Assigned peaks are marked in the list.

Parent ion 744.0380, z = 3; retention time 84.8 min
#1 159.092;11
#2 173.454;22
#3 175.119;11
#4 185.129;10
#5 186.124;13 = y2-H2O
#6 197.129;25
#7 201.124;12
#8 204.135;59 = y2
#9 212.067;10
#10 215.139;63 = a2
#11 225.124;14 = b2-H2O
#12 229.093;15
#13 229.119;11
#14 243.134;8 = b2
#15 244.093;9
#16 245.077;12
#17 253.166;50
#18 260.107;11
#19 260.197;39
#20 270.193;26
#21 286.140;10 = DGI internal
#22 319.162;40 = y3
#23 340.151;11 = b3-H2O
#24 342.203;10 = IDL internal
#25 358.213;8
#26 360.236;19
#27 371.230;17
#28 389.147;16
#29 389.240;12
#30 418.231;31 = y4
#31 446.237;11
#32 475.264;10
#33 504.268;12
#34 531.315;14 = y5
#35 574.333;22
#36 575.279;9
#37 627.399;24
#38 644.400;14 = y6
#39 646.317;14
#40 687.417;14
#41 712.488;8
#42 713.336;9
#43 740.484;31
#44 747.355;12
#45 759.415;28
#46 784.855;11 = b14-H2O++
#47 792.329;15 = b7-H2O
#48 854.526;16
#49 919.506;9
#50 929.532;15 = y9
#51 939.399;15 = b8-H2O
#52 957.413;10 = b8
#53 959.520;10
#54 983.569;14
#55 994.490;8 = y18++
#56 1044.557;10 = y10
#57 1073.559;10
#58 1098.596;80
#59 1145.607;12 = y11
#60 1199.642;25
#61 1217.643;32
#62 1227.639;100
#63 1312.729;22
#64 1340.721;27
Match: ELDSNHNFKTDGIDLIVDGK (0.99)
Mods: none | Elemental formula: C96H152N26O35 | Protein: Cytosol non-specific dipeptidase (HMPREF3221_00395, A0A133P8R1) | Taxon: Fusobacterium nucleatum | Order not fixed by the main ion series: E1-L2, D3-F8, G12-D14, G19-K20
Likely interfering peptide: NNWNSILAEANNK/2 at m/z 744.37, with b2 229.093, y4 446.237, y5 575.279, y6 646.317, y9 959.520, y10 1073.559

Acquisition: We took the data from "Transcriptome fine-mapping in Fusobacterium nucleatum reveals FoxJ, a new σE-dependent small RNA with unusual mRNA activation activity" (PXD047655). Taxonomy: Fusobacterium nucleatum subsp. nucleatum ATCC 23726. Proteolysis was carried out with trypsin. Instrument: Orbitrap Fusion (fragmentation by HCD).